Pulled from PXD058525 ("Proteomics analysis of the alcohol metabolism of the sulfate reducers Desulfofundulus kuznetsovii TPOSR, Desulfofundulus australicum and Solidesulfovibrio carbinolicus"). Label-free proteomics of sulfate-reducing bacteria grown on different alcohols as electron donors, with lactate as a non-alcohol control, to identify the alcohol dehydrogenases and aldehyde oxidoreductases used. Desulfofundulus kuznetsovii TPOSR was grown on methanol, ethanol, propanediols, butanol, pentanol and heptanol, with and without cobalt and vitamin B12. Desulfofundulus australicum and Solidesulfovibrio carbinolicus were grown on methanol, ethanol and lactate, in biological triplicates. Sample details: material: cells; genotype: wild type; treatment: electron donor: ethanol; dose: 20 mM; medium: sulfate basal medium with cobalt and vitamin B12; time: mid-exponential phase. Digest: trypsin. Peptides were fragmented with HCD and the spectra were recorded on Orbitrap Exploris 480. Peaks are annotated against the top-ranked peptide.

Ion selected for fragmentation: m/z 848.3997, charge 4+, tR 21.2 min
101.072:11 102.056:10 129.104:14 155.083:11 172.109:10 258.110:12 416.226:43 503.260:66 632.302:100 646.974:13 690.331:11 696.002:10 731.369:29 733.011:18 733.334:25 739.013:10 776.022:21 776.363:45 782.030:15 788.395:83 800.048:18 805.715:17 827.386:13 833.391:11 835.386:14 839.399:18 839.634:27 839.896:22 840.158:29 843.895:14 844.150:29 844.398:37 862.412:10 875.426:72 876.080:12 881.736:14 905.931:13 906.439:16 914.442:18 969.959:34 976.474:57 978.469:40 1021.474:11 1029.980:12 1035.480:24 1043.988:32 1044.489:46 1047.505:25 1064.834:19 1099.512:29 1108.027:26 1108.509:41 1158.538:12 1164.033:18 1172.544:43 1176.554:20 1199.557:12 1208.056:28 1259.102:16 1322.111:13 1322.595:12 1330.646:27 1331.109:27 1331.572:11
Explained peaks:
y4	416.226
y5 +S	503.260
y6 +E	632.302
y7 +V	731.369
y8 +G	788.395
y9 +S	875.426
y10 +T	976.474
y11 +A	1047.505
y12 +E	1176.554
b10	1158.538
b15²⁺	914.442
b16²⁺ +Q	978.469
b17²⁺ +M	1043.988
b18²⁺ +Q	1108.027
b18³⁺	739.013
b19²⁺ +E	1172.544
b19³⁺	782.030
b20²⁺ +A	1208.056
b20³⁺	805.715
b21³⁺ +T	839.399
y19-NH3²⁺	1044.489
y20-NH3²⁺	1108.509
b15-NH3²⁺	905.931
b16-NH3²⁺	969.959
b17-NH3²⁺	1035.480
b18-NH3²⁺	1099.512
b19-NH3²⁺	1164.033
b20-NH3²⁺	1199.557
b23-NH3²⁺	1322.111
a1	101.072
a2	172.109
precursor-H2O⁴⁺	843.895
precursor-NH3⁴⁺	844.150
int. GP	155.083
int. QE	258.110
immonium E	102.056
precursor-NH3⁴⁺ isotope	844.398
b15-NH3²⁺ isotope	906.439
Sequence: QADSTIRQEEQQRQEQMQEATSGVESGPSR
Confidence: 90%
Mods: none; Elemental formula: C133H220N46O56S; Monoisotopic mass: 3389.5502 Da; Share of listed intensity explained: 71%; Cleavages seen: 13 of 29; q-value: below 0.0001; Stretches of unproven order: Q1-E10, Q11-E15, G27-R30